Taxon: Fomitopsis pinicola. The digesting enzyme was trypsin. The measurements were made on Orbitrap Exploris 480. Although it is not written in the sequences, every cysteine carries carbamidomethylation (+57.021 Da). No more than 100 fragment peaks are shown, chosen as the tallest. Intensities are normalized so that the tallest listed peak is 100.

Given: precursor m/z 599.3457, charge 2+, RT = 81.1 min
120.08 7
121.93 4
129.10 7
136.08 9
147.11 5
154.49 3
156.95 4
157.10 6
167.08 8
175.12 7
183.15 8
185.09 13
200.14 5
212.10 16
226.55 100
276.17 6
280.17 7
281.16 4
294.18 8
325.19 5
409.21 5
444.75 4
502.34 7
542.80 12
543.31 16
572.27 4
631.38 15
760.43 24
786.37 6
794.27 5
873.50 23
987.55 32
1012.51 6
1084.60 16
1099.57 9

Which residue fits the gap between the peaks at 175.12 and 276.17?
The spacing comes out at 101.05. That corresponds to threonine (T), residue mass 101.05.

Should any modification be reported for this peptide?
None to report.

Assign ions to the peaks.
175.12 y1
183.15 a2
276.17 y2
325.19 b3
502.34 y4
542.80 y9²⁺
543.31 y9²⁺ M+1
631.38 y5
760.43 y6
873.50 y7
987.55 y8
1084.60 y9

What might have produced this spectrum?
1. IPNLEELITR [99%]